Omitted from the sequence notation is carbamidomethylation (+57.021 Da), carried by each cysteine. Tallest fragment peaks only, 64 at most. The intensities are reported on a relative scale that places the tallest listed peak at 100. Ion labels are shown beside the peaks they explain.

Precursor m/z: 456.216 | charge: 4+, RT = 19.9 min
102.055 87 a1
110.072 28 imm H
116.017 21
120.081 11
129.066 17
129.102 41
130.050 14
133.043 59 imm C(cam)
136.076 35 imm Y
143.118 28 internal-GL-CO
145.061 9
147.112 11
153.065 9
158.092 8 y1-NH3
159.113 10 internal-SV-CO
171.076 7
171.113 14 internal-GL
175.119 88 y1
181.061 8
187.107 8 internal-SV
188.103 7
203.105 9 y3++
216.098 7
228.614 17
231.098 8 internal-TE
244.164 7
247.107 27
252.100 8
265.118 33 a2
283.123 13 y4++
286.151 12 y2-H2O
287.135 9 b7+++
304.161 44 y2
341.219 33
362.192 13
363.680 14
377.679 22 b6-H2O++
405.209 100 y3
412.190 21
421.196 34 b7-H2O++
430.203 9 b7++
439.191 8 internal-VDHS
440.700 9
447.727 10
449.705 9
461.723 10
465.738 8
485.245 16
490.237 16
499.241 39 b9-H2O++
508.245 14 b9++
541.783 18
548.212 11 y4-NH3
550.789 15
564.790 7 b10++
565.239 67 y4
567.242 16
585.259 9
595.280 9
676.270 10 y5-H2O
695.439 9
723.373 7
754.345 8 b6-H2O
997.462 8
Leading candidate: EYKVDHSVGLECTER [very strong]
Chemical formula: C76H120N22O28S | Theoretical neutral mass: 1820.8363 Da | Intensity explained: 64% | Backbone bonds with an ion: 7 of 14 | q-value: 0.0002 | Species: Salmo salar

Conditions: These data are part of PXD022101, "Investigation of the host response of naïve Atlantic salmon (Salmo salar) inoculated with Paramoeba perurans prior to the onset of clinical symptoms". The sample analysed here came from Salmo salar. Experimental condition: material: blood serum. The protein sample was treated with trypsin for digestion. Acquired on Q Exactive with HCD.